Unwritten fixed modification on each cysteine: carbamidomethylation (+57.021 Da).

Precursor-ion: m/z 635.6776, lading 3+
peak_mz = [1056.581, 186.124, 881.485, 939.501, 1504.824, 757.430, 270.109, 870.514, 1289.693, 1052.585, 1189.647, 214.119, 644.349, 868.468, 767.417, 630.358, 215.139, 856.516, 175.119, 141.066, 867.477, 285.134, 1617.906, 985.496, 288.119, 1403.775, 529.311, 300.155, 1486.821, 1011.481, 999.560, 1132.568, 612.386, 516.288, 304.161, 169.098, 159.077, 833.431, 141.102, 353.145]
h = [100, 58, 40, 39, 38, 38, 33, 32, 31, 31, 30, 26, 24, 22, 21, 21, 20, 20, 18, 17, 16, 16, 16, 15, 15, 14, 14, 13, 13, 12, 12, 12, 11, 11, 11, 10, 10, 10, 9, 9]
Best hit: GTEITLTHLATHTSGLPR
Estimated confidence: 0.99
PTMs: none
Calculated monoisotopic mass: 1904.0116 Da
Intensity explained: 39%
Cleavages seen: 12 of 17
Protein: D-alanyl-D-alanine-carboxypeptidase/endopeptidase AmpH (ampH2, A0ABY3ZBN5)
Protein positions: 111-128
Taxon: Streptomyces rimosus
Observed mass: 1904.011 Da
Order taken from the database: G1-T2, L6-T7, S14-P17
Annotation:
- y(1), 175.119
- y(5), 529.311
- y(6), 630.358
- y(7), 767.417
- y(8), 868.468
- y(9), 939.501
- y(10), 1052.585
- y(11), 1189.647
- y(13), 1403.775
- y(14), 1504.824
- y(15), 1617.906
- b(2), 159.077
- b(3), 288.119
- y(14)-H2O, 1486.821
- b(2)-H2O, 141.066
- b(3)-H2O, 270.109

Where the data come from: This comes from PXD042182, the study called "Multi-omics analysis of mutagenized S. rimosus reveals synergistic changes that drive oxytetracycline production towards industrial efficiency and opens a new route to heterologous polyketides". In terms of species, the sample is from Streptomyces rimosus subsp. rimosus. Conditions of this sample: material: cells. Digestion of the proteins employed trypsin. Spectra from Q Exactive HF. Charge deconvolution was applied to those fragments whose charge was readable.